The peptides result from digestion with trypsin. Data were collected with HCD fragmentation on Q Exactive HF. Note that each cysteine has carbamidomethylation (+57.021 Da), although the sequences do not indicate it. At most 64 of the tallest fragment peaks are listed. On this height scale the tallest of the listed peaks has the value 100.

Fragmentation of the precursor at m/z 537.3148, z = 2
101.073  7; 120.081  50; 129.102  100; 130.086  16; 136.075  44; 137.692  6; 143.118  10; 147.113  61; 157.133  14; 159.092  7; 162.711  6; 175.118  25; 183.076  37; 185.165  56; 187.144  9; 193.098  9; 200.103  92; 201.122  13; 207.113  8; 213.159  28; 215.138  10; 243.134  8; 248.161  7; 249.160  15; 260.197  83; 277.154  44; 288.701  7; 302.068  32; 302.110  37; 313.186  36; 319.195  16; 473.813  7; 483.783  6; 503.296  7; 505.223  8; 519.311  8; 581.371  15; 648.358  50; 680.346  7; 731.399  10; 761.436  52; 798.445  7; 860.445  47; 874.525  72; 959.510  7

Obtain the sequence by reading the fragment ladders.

For precursor m/z 537.3148 and charge 2+: neutral mass 1072.615 Da.

Take water plus a proton (19.018) as the start and read the y series from the C-terminus:
y1 147.113: +128.095 = K
y2 248.161: +101.048 = T
y3 319.195: +71.034 = A
y5 519.311: +200.116 = a gap that may be L/I + S, or T + V (this step gives no order)
y6 648.358: +129.047 = E
y7 761.436: +113.078 = L/I
y8 874.525: +113.089 = L/I
Remainder from the last y ion to MH+: 199.10 = a gap that may be A + Q (this step gives no order)

With a proton (1.007) as the starting point, the b ladder from the N-terminus reads:
b2 200.103: +199.096 = a gap that may be A + Q (this step gives no order)
b3 313.186: +113.083 = L/I

The steps fix [199.096]LLE[200.116]ATK, where a mass stands for residues that they leave open. Read L as L or I.

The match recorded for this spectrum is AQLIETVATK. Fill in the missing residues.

199.096 Da is AQ, whose residues add up to 199.096.
200.116 Da is TV, whose residues add up to 200.116.
Peptide mass: 1072.613 Da (calculated).

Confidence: confident, 99%
Assigned peaks: 147.11 = y1, 248.16 = y2, 319.20 = y3, 519.31 = y5, 648.36 = y6, 761.44 = y7, 874.53 = y8, 200.10 = b2, 313.19 = b3, 129.10 = y1-H2O, 130.09 = y1-NH3, 183.08 = b2-NH3